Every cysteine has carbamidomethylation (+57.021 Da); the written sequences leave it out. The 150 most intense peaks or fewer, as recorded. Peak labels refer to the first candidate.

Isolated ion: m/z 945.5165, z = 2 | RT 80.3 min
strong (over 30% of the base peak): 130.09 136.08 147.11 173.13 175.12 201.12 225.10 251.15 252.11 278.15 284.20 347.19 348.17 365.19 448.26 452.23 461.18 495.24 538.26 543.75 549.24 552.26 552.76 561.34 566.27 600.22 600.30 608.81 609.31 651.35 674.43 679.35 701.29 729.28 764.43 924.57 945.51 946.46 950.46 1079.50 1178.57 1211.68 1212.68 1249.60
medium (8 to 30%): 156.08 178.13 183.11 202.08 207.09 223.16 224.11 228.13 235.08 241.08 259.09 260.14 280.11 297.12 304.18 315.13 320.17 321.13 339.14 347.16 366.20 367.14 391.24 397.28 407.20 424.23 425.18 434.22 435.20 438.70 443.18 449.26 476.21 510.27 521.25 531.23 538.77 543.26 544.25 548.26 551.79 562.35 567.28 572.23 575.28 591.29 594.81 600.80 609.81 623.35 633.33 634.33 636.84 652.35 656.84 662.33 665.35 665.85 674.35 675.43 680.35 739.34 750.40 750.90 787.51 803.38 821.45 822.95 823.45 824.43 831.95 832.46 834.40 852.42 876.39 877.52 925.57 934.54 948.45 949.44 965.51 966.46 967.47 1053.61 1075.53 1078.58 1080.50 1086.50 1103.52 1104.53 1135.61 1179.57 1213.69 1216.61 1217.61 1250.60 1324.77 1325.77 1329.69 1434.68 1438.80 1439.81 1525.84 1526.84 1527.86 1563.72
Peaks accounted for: {"147.11": "y1 +K", "278.15": "y2 +M", "391.24": "y3 +L", "448.26": "y4 +G", "561.34": "y5 +L", "674.43": "y6 +L", "787.51": "y7 +L", "924.57": "y8 +H", "1053.61": "y9 +E", "1211.68": "y11 +GT", "1324.77": "y12 +I", "1438.80": "y13 +N", "1525.84": "y14 +S", "831.95": "y15 2+ +H", "228.13": "b2 +LN", "365.19": "b3 +H", "452.23": "b4 +S", "566.27": "b5 +N", "679.35": "b6 +I", "966.46": "b9 +GTE", "1103.52": "b10 +H", "552.26": "b10 2+", "1216.61": "b11 +L", "608.81": "b11 2+", "1329.69": "b12 +L", "665.35": "b12 2+", "750.40": "b14 2+ +LG", "130.09": "y1-NH3", "260.14": "y2-H2O", "822.95": "y15-H2O 2+", "347.19": "b3-H2O", "348.17": "b3-NH3", "434.22": "b4-H2O", "435.20": "b4-NH3", "548.26": "b5-H2O", "549.24": "b5-NH3", "662.33": "b6-NH3", "948.45": "b9-H2O", "949.44": "b9-NH3", "1086.50": "b10-NH3", "543.26": "b10-H2O 2+", "543.75": "b10-NH3 2+", "600.30": "b11-NH3 2+", "656.84": "b12-NH3 2+", "424.23": "a4", "1075.53": "a10", "202.08": "int. SN", "207.09": "int. HS-H2O", "223.16": "int. HL-CO", "224.11": "int. NH-CO", "225.10": "int. HS", "251.15": "int. HL", "252.11": "int. NH", "284.20": "int. LLG", "321.13": "int. NHS-H2O", "339.14": "int. NHS", "397.28": "int. LLLG", "425.18": "int. GTEH", "366.20": "b3 isotope", "449.26": "y4 isotope", "544.25": "b10-NH3 2+ isotope", "552.76": "b10 2+ isotope", "562.35": "y5 isotope", "567.28": "b5 isotope", "600.80": "b11-NH3 2+ isotope", "609.31": "b11 2+ isotope", "609.81": "b11 2+ 2nd isotope", "665.85": "b12 2+ isotope", "675.43": "y6 isotope", "680.35": "b6 isotope", "750.90": "b14 2+ isotope", "823.45": "y15-H2O 2+ isotope", "832.46": "y15 2+ isotope", "925.57": "y8 isotope", "967.47": "b9 isotope", "1104.53": "b10 isotope", "1212.68": "y11 isotope", "1213.69": "y11 2nd isotope", "1217.61": "b11 isotope", "1325.77": "y12 isotope", "1439.81": "y13 isotope", "1526.84": "y14 isotope"}
Assignment: LNHSNIGTEHLLLGLMK (confidence 0.99)
Modifications: none; Molecular formula: C83H140N24O24S; Monoisotopic mass: 1889.0193 Da; Precursor error: -0.5 ppm; Share of listed intensity explained: 57%; Bond coverage: 14 of 16; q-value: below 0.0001; Species: Staphylococcus aureus

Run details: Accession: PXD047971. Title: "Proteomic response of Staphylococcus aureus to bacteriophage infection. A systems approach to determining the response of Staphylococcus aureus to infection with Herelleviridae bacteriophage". organism=Staphylococcus aureus. Conditions of this sample: strain: SA191REV (sequence type 239); material: cells; medium: LB. Proteolytic enzyme: trypsin. Measured on Q Exactive HF.